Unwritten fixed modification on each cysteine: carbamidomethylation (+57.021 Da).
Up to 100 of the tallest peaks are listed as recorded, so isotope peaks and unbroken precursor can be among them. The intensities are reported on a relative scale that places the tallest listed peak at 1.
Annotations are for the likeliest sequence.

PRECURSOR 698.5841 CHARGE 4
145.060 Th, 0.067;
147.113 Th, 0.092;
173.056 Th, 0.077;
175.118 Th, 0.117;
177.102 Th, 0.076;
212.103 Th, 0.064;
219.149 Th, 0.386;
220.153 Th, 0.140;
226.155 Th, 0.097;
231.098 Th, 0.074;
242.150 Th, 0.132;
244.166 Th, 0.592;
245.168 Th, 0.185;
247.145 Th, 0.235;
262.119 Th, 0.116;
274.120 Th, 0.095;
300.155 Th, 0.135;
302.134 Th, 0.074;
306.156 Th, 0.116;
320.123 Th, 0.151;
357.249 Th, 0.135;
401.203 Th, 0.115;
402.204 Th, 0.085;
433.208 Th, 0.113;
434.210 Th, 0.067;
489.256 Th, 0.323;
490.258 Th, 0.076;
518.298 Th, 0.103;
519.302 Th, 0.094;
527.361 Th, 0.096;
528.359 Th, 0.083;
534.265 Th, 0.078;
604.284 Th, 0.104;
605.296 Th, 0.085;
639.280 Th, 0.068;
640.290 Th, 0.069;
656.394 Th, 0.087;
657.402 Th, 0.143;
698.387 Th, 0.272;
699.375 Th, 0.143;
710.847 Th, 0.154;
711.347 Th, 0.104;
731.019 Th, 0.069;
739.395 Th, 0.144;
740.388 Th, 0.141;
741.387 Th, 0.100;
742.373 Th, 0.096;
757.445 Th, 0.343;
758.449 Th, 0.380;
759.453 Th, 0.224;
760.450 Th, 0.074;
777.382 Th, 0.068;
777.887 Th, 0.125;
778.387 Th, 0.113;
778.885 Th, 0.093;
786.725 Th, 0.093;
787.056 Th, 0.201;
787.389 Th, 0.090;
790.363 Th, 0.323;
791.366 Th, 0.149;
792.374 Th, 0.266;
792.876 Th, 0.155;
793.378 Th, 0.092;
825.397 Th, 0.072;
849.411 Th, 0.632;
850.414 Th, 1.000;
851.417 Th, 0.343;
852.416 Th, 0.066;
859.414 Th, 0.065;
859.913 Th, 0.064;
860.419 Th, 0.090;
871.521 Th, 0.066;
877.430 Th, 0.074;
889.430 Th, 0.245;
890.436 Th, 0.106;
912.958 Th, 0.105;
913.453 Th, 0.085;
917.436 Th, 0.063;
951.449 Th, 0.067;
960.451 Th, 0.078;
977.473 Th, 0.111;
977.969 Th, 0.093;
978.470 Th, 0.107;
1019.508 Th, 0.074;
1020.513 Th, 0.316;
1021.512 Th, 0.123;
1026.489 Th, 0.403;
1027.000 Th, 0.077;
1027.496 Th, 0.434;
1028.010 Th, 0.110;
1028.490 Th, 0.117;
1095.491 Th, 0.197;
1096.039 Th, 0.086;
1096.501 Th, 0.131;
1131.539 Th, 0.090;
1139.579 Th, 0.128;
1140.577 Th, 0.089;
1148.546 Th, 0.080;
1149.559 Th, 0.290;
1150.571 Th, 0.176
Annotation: 175.118 y1 | 489.256 y3 | 604.284 y4 | 790.363 y5 | 889.430 y6 | 1026.489 y7 | 1139.579 y8 | 710.847 y11(2+) | 792.374 y12(2+) | 877.430 y14(2+) | 912.958 y15(2+) | 977.473 y16(2+) | 786.725 y20(3+) | 173.056 b2 | 320.123 b3 | 1095.491 b11 | 145.060 a2 | 242.150 int AGL | 300.155 int VEA | 306.156 int PAH | 534.265 int PAHVE | 490.258 y3 isotope | 711.347 y11(2+) isotope | 787.056 y20(3+) isotope | 787.389 y20(3+) 2nd isotope | 791.366 y5 isotope | 792.876 y12(2+) isotope | 793.378 y12(2+) 2nd isotope | 890.436 y6 isotope | 913.453 y15(2+) isotope | 977.969 y16(2+) isotope | 978.470 y16(2+) 2nd isotope | 1027.496 y7 isotope | 1028.490 y7 2nd isotope | 1096.501 b11 isotope | 1140.577 y8 isotope
Peptide: DGFNPAHVEAGLYGSHIHVWDWQR, 0.99
Calculated mass: 2790.3051 Da
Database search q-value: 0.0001
From protein: Methanethiol oxidase (Selenbp1, Q8VIF7)
Residues: 212-235
Species: Rattus norvegicus
Neutral mass: 2790.307 Da
Residues the ladder does not order: D1-G2, P5-V8, G14-H16, W22-Q23

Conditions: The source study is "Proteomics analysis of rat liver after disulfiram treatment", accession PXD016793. The analysed material came from Rattus norvegicus. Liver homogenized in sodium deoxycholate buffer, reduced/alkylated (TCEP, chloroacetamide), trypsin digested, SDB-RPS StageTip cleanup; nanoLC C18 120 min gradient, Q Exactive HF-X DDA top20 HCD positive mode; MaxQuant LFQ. Sample conditions: strain: Sprague-Dawley; material: liver; treatment: disulfiram; dose: 100 mg/kg body weight; medium: standard diet; time: 12 weeks. Enzymatic digestion was performed using trypsin. Fragmented using HCD.